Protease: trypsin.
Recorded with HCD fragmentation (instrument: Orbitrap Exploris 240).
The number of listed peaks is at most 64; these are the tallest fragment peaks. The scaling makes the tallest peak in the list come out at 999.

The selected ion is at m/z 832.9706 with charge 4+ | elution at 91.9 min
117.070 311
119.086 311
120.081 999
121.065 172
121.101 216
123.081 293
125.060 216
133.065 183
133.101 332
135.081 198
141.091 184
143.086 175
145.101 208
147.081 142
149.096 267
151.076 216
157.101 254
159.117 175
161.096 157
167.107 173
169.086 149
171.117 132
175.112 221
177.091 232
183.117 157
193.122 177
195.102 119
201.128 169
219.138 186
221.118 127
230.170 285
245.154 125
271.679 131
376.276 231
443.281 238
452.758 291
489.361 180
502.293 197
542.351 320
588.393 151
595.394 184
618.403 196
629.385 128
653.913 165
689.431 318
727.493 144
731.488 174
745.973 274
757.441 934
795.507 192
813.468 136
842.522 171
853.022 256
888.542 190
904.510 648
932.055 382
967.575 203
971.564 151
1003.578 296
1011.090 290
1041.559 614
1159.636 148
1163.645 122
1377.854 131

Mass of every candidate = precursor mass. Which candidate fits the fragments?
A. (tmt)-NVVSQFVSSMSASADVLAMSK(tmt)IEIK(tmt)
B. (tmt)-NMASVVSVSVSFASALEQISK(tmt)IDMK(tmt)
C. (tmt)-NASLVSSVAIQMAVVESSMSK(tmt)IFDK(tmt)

Selected: A, (tmt)-NVVSQFVSSMSASADVLAMSK(tmt)IEIK(tmt).

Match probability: 0.99
What each peak is:
y1	376.276
y2	489.361
y3	618.403
y4	731.488
y6^2+	588.393
y7^2+	653.913
y8	1377.854
y8^2+	689.431
y9^2+	745.973
y10^2+	795.507
y11^2+	853.022
y12^2+	888.542
y13^2+	932.055
y14^2+	967.575
y15^2+	1011.090
y18^2+	1163.645
b2	443.281
b3	542.351
b4	629.385
b5	757.441
b6	904.510
b7	1003.578
b9-18	1159.636
F immonium	120.081
intact tag	230.170
Probable second peptide in the scan: (tmt)-AVLTIDETGTEAAAATVFEAVPMSMPPILR/4 at m/z 833.45, with y5 595.394, b5 727.493, y7 813.468, b6 842.522, b7 971.564, y9 1041.559